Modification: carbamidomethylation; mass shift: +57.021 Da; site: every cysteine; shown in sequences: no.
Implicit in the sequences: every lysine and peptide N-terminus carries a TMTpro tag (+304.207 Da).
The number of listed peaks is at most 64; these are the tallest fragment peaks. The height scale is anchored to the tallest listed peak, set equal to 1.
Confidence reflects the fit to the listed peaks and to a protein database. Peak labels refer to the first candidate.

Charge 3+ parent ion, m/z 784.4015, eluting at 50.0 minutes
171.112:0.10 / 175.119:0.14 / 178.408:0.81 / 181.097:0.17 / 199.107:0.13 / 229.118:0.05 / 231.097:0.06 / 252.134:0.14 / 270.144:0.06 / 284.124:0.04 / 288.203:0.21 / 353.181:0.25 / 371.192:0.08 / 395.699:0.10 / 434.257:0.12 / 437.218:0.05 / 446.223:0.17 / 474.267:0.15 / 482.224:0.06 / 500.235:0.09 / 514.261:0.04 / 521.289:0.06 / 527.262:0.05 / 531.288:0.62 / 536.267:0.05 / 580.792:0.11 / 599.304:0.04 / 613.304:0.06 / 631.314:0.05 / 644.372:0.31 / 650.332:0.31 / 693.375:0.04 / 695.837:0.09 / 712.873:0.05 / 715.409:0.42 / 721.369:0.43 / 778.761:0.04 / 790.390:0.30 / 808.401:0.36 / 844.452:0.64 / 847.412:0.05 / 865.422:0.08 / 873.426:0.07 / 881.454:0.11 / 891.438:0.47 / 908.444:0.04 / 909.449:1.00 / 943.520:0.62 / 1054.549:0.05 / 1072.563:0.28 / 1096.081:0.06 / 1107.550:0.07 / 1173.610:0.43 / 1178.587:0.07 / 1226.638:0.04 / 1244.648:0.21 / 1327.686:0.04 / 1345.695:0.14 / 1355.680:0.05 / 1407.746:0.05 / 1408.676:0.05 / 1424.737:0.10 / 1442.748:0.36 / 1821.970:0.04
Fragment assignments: 175.12 y1 +R | 288.20 y2 +L | 474.27 y4 +GE | 531.29 y5 +G | 644.37 y6 +L | 715.41 y7 +A | 844.45 y8 +E | 943.52 y9 +V | 1072.56 y10 +E | 1173.61 y11 +T | 1244.65 y12 +A | 1345.70 y13 +T | 1442.75 y14 +P | 434.26 b1 +E | 521.29 b2 +S | 650.33 b3 +E | 721.37 b4 +A | 808.40 b5 +S | 909.45 b6 +T | 1107.55 b8 +PT | 1178.59 b9 +A | 1408.68 b11 +TE | 514.26 y5-NH3 | 1054.55 y10-H2O | 1226.64 y12-H2O | 1327.69 y13-H2O | 1424.74 y14-H2O | 712.87 y14-H2O^2 | 790.39 b5-H2O | 891.44 b6-H2O | 693.38 a4 | 881.45 a6 | 171.11 internal LG | 181.10 internal TP-H2O | 199.11 internal TP | 229.12 internal EV | 231.10 internal TE | 252.13 internal PTA-H2O | 270.14 internal PTA | 371.19 internal TPTA | 500.24 internal PTATE | 599.30 internal PTATEV
Likeliest peptide: ESEASTPTATEVEALGGELR
Confidence in the match: secure, 99%
Competing matches: none
Mods: only the fixed ones
Monoisotopic mass: 2350.1825 Da
Matched intensity: 79%
Bonds covered: 18 of 19
Source protein: FERM domain-containing protein 5 (FRMD5, Q7Z6J6)
Residues: 461-480
Taxon: Homo sapiens

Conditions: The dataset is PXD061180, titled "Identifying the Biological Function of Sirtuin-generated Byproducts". Sample species: Homo sapiens. Sample details: strain: HCT116; material: cell lysate; extract: soluble fraction after 48-58 °C heat gradient; multiplexed treatments: water control, O-acetyl-ADP-ribose, ADP-ribose, nicotinamide, NAD, AMP (1 mM each). Proteins were subjected to digestion with trypsin. MS/MS on Orbitrap Fusion Lumos, fragmentation by HCD.